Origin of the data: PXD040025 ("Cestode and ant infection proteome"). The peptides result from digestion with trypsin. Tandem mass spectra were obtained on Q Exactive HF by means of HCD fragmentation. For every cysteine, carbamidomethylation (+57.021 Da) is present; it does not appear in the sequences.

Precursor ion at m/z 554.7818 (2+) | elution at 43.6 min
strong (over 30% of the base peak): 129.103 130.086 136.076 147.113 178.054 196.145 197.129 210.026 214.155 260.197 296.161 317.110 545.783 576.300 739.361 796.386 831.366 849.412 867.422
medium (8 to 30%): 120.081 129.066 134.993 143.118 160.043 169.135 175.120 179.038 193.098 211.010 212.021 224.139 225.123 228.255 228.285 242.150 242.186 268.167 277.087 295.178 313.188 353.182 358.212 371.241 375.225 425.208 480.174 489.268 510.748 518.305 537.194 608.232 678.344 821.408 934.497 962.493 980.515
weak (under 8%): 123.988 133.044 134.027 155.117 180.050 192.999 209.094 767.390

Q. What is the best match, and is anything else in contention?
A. QLAGYSNDLK
ID confidence: good

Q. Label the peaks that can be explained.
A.
- 129.07: int(AG)
- 129.10: y1-H2O
- 130.09: y1-NH3
- 136.08: Y immonium
- 147.11: y1
- 214.16: a2
- 224.14: b2-H2O
- 225.12: b2-NH3
- 242.15: b2
- 242.19: y2-H2O
- 260.20: y2
- 295.18: b3-H2O
- 296.16: b3-NH3
- 313.19: b3
- 317.11: int(SND)
- 353.18: b4-NH3
- 375.23: y3
- 425.21: y8-H2O++
- 480.17: int(YSND)
- 489.27: y4
- 545.78: precursor-H2O++
- 576.30: y5
- 739.36: y6
- 796.39: y7
- 831.37: b8-H2O
- 849.41: y8-H2O
- 867.42: y8
- 962.49: y9-H2O
- 980.52: y9

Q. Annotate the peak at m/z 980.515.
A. The annotation at m/z 980.515 is y9, which stands for the last 9 residues (LAGYSNDLK), charge 1+.